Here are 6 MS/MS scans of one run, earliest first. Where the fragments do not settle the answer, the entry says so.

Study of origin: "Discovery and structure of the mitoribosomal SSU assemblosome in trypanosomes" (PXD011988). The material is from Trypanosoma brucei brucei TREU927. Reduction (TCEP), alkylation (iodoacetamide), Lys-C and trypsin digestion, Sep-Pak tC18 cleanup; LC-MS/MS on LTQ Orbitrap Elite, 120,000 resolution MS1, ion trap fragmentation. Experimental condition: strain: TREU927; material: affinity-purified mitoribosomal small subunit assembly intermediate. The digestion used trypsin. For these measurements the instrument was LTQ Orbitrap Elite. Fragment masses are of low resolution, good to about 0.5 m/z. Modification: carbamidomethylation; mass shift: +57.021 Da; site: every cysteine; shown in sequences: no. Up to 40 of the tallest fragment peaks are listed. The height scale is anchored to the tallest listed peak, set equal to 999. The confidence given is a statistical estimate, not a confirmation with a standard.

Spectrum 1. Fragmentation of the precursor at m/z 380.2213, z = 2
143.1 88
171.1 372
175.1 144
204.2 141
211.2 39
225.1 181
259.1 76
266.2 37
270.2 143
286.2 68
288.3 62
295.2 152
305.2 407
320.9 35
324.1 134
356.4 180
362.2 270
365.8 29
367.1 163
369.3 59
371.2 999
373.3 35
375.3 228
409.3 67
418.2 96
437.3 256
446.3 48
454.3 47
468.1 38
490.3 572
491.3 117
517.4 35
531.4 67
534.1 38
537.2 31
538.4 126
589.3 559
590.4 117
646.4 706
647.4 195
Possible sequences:
  IGVDTVR, 80%
What each peak is:
y1 +R: 175.1
y3 +TV: 375.3
y4 +D: 490.3
y5 +V: 589.3
y5 2+: 295.2
y6 +G: 646.4
b2 +IG: 171.1
b3 +V: 270.2
b4-H2O: 367.1
a2: 143.1
parent-H2O 2+: 371.2
y4 iso1: 491.3
y5 iso1: 590.4
y6 iso1: 647.4

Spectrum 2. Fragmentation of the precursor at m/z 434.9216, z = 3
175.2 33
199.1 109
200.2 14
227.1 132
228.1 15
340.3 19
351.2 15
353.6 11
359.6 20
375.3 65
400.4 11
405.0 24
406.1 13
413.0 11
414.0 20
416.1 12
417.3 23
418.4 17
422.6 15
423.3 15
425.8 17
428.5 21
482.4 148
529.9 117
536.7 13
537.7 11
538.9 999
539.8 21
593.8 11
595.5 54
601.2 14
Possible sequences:
  LLLTLPENHPR, 85%
Calculated mass: 1301.7456 Da
Matched intensity: 83%
What each peak is:
y1 +R: 175.2
y6 2+: 375.3
y8 2+ +TL: 482.4
y9 2+ +L: 538.9
y9 3+: 359.6
y10 2+ +L: 595.5
b2 +LL: 227.1
y9-H2O 2+: 529.9
a2: 199.1

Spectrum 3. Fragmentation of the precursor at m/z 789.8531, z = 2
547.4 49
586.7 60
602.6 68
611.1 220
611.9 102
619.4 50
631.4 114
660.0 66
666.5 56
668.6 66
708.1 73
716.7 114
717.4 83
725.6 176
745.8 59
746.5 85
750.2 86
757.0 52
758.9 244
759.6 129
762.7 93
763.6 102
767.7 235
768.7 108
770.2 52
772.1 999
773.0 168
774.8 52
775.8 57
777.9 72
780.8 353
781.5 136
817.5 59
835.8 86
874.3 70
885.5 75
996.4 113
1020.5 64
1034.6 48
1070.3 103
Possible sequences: no confident match

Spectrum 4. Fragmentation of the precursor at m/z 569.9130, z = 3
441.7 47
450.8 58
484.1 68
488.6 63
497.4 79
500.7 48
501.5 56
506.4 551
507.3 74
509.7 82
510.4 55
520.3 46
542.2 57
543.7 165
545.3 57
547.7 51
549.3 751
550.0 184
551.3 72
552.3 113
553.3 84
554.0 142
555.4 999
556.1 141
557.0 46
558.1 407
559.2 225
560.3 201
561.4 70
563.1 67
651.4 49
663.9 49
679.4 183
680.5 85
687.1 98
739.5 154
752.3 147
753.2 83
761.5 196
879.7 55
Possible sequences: none found

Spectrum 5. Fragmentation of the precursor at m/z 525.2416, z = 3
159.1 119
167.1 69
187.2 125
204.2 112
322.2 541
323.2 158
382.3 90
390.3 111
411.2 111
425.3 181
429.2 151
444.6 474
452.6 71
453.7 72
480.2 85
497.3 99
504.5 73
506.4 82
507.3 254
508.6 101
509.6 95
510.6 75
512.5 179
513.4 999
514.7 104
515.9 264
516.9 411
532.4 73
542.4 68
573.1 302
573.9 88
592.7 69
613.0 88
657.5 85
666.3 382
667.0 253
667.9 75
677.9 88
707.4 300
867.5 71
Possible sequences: no peptide assigned

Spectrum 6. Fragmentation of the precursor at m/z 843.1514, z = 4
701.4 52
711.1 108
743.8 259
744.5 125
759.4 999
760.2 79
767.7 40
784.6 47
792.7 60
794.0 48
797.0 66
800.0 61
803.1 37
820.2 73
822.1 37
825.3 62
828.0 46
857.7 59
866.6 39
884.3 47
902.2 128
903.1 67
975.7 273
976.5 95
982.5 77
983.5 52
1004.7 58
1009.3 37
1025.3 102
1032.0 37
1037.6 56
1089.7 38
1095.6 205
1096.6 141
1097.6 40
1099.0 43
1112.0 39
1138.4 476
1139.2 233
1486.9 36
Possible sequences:
  SHQEIEEELPEVFAQQPMEVDDFIRPEK, 90%
Calculated mass: 3368.5871 Da
Matched intensity: 59%
What each peak is:
y14 2+: 866.6
y15 2+ +A: 902.2
y16 2+ +F: 975.7
y17 2+ +V: 1025.3
y18 2+ +E: 1089.7
y19 2+ +P: 1138.4
y19 3+: 759.4
b8: 982.5
b9 +L: 1095.6
b12 2+ +PEV: 711.1
b13 2+ +F: 784.6
b8 iso1: 983.5
b9 iso1: 1096.6